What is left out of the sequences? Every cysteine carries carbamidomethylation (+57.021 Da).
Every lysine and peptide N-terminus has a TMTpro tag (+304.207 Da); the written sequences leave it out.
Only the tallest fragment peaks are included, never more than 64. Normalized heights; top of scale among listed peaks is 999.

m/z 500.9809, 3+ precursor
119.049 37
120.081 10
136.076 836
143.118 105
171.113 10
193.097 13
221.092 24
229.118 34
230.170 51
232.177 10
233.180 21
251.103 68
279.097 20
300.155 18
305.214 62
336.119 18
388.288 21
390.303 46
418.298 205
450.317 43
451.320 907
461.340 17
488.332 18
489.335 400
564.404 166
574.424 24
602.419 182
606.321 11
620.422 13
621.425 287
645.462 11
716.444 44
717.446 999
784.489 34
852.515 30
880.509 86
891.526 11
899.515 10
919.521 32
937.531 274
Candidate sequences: {"LALDYGIK": "50%", "LAIDYGIK": "50%"}
Mass alone cannot separate the I and L versions.
Peak assignments, assuming the first:
mz,ion
136.076,imm Y
143.118,internal GI-CO
171.113,internal GI
193.097,internal YG-CO
221.092,internal YG
229.118,internal LD
251.103,internal DY-CO
279.097,internal DY
300.155,internal ALD
305.214,tag ion
336.119,internal DYG
390.303,a1
418.298,b1
451.320,y1
461.340,a2
489.335,b2
564.404,y2
574.424,a3
602.419,b3
621.425,y3
717.446,b4
784.489,y4
852.515,a5
880.509,b5
899.515,y5
919.521,b6-H2O
937.531,b6

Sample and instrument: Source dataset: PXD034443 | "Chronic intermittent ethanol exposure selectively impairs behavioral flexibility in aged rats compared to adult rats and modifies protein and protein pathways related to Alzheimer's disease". The sample material stems from Rattus norvegicus. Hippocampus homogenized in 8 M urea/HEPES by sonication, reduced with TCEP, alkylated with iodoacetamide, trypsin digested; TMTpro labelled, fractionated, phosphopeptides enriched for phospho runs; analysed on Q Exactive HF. Sample details: material: hippocampus; time: young adult (8 weeks old at start); tmt mix: ethanol gavage and water gavage rats; fraction: 13. Enzymatic digestion was performed using trypsin. The data come from Q Exactive HF.